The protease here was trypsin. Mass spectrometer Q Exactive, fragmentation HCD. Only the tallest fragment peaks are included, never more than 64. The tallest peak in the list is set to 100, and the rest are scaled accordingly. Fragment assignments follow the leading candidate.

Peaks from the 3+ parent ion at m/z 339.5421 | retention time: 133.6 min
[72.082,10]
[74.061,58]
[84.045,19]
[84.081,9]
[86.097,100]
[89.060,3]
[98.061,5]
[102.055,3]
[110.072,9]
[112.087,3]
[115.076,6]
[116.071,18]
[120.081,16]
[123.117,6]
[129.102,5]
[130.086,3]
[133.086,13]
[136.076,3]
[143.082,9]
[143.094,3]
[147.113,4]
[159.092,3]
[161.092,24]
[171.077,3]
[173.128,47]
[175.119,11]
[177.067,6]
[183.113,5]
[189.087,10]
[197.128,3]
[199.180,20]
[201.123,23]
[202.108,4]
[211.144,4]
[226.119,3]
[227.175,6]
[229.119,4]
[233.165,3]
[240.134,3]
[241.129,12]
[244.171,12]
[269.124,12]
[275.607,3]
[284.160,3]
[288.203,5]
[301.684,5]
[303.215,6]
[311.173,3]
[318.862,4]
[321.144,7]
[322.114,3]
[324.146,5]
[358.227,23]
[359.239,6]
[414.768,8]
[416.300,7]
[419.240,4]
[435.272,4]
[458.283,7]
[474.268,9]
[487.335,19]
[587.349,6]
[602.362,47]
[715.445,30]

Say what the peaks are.
147.113 y1
74.061 y1(2+)
303.215 y2
416.300 y3
487.335 y4
244.171 y4(2+)
602.362 y5
301.684 y5(2+)
715.445 y6
358.227 y6(2+)
414.768 y7(2+)
458.283 y8(2+)
189.087 b2
129.102 y1-H2O
130.086 y1-NH3
171.077 b2-H2O
284.160 b3-H2O
161.092 a2
173.128 int. SL-CO
183.113 int. SL-H2O
199.180 int. LL-CO
201.123 int. SL
227.175 int. LL
229.119 int. LD
84.081 imm. K-NH3
86.097 imm. L/I
112.087 imm. R-NH3

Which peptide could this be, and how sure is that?
TSLLDAIRK (confidence 99%)

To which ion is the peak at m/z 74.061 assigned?
m/z 74.061 is identified as y1(2+), representing the last residue (K), charge 2+.

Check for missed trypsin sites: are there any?
1 skipped, after R8.